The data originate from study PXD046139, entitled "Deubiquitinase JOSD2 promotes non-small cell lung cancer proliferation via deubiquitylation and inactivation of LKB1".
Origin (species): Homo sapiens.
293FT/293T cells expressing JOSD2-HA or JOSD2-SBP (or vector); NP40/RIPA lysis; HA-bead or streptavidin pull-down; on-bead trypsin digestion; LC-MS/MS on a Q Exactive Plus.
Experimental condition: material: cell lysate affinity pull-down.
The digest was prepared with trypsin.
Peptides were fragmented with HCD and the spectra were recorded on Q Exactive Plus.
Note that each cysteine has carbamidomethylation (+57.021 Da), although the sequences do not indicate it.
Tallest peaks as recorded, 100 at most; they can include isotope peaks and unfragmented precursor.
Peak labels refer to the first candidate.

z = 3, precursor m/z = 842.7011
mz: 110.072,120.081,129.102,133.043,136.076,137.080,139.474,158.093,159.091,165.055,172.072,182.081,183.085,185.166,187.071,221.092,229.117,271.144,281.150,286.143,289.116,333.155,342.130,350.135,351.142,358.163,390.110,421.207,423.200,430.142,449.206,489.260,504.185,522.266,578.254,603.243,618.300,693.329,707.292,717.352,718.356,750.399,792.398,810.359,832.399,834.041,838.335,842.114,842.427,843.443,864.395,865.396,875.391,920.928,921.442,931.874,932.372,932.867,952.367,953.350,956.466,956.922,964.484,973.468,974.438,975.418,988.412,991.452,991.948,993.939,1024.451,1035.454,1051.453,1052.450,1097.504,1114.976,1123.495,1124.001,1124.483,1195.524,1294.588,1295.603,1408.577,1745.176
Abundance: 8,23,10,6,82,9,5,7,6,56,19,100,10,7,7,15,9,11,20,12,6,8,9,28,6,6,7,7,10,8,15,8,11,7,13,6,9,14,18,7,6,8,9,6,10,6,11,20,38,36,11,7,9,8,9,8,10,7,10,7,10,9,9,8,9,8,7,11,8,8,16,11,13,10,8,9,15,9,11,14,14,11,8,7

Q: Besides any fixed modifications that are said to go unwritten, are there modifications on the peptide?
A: No, there is none to report.

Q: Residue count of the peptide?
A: The peptide has 22 residues.

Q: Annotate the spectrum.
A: 182.081 [y1 +Y]; 281.150 [y2 +V]; 973.468 [y9]; 221.092 [b2 +YG]; 350.135 [b3 +E]; 449.206 [b4 +V]; 578.254 [b5 +E]; 707.292 [b6 +E]; 838.335 [b7 +M]; 952.367 [b8 +N]; 1051.453 [b9 +V]; 931.874 [b16++]; 988.412 [b17++ +L]; 1123.495 [b20++ +VGN]; 956.466 [y9-NH3]; 1114.976 [b20-NH3++]; 421.207 [a4]; 172.072 [internal GN]; 187.071 [internal GE]; 229.117 [internal EV]; 286.143 [internal GEV]; 358.163 [internal EVE]; 390.110 [internal CDN]; 423.200 [internal LGDH]; 110.072 [immonium H]; 133.043 [immonium C(cam)]; 136.076 [immonium Y]; 137.080 [immonium Y isotope]; 183.085 [y1 isotope]; 351.142 [b3 isotope]; 932.372 [b16++ isotope]; 932.867 [b16++ 2nd isotope]; 1052.450 [b9 isotope]; 1124.001 [b20++ isotope]

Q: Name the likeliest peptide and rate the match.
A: YGEVEEMNVCDNLGDHLVGNVY
Probability: 99%
Alternative assignments: n/a